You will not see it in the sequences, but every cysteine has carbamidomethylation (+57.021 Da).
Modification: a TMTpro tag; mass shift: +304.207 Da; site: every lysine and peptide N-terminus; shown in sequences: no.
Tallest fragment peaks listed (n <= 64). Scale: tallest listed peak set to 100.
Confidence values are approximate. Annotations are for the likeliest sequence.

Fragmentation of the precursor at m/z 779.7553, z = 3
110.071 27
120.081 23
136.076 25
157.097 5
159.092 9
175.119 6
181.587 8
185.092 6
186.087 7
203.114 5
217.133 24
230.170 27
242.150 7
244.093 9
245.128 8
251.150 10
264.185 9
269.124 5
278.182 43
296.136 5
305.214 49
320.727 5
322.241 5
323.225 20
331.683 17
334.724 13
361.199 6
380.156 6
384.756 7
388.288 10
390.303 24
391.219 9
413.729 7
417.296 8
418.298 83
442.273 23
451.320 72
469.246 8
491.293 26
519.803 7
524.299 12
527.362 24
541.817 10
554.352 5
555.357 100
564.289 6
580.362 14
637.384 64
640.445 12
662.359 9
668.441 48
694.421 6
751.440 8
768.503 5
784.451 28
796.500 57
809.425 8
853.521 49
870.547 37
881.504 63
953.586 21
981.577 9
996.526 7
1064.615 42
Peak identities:
451.320  y1
580.362  y2
637.384  y3
784.451  y4
881.504  y5
996.526  y6
418.298  b1
555.357  b2
278.182  b2^2+
668.441  b3
334.724  b3^2+
796.500  b4
853.521  b5
981.577  b6
491.293  b6^2+
541.817  b7^2+
1064.615  b7-H2O
662.359  b9-H2O^2+
390.303  a1
527.362  a2
640.445  a3
768.503  a4
953.586  a6
186.087  int. QG
217.133  int. PF-CO
242.150  int. LQ
244.093  int. QD
245.128  int. PF
251.150  int. HL
110.071  imm(H)
120.081  imm(F)
305.214  whole tag
First choice: LHLQGQTMQDPFGEK (high, 99%)
Mods: only the fixed ones
Elemental formula: C91[13C]14H167N23[15N]4O30S
Calculated mass: 2336.2444 Da
Intensity explained: 75%
Bonds covered: 13 of 14
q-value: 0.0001
Observed mass: 2336.244 Da

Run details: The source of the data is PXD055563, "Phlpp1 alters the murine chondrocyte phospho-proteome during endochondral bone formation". Derived from Mus musculus. Proteins were subjected to digestion with trypsin. The peptides were measured on Orbitrap Fusion Lumos.